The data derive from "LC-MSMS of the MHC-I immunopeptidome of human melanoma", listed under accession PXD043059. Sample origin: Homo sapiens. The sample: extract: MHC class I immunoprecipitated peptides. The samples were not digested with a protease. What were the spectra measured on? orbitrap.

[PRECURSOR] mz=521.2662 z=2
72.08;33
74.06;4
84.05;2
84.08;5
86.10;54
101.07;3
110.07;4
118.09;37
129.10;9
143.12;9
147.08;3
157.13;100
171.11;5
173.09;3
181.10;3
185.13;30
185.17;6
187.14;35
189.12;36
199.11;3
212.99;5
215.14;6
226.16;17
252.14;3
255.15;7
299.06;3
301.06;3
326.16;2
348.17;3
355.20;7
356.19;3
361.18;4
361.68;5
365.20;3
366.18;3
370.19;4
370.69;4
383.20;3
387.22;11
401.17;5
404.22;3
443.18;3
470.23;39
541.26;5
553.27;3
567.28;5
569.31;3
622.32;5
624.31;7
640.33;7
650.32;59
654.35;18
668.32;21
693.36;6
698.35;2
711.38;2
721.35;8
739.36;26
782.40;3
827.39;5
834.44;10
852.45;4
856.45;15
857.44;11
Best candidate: TLEESVQHV (prob. 99%)
Elemental formula: C44H72N12O17
Intensity explained: 27%
Backbone bonds with an ion: 6 of 8
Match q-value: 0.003
Order not fixed by the main ion series: T1-L2, S5-V6
Annotation: 72.08 is Imm-V; 74.06 is a1+; 84.05 is Imm-E-H2O; 86.10 is Imm-L/I; 101.07 is Imm-Q; 110.07 is Imm-H; 118.09 is y1+; 187.14 is a2+; 215.14 is b2+; 255.15 is y2+; 365.20 is y3-H2O+; 366.18 is y3-NH3+; 383.20 is y3+; 569.31 is y5+; 698.35 is y6+; 827.39 is y7+